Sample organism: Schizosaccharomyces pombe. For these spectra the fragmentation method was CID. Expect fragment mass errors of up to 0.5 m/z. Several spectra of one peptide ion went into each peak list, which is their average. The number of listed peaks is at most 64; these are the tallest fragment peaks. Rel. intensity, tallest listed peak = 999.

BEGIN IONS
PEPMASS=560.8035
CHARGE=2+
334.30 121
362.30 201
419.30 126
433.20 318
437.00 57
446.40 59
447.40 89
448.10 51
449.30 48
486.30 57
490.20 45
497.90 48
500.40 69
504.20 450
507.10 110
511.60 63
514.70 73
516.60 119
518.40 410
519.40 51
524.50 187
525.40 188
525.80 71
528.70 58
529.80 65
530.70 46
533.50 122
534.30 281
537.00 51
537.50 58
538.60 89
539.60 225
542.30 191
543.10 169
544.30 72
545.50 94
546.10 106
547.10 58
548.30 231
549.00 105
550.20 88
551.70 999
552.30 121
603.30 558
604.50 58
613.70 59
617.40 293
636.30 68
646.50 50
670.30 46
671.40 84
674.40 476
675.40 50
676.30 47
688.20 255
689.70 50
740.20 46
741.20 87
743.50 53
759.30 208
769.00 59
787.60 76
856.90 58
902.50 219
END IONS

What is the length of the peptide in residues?
Peptide length = 11 residues.

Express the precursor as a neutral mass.
1119.592 Da, found by subtracting 1.00728 from the m/z and multiplying the difference by 2.

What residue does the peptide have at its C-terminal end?
That is lysine (K).

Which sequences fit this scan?
FADLAVAANTK (confidence 99%)

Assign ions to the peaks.
y3 = 362.30; y4 = 433.20; y5 = 504.20; y6 = 603.30; y7 = 674.40; y8 = 787.60; y9 = 902.50; b3 = 334.30; b4 = 447.40; b5 = 518.40; b6 = 617.40; b7 = 688.20; b8 = 759.30; y5-H2O = 486.30; b5-H2O = 500.40; b7-H2O = 670.30; a4 = 419.30; prec-H2O++ = 551.70; b5 iso1 = 519.40; y7 iso1 = 675.40

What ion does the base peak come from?
m/z 551.70, ion prec-H2O++, the whole peptide after loss of water.

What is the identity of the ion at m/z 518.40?
At m/z 518.40 the ion is b5, which denotes the first 5 residues (FADLA), charge 1+.

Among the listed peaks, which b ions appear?
b3, b4, b5, b6, b7 and b8.

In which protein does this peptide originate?
Probable methionine--tRNA ligase, mitochondrial (SPAC27E2.06c, O14000), residues 95 to 105.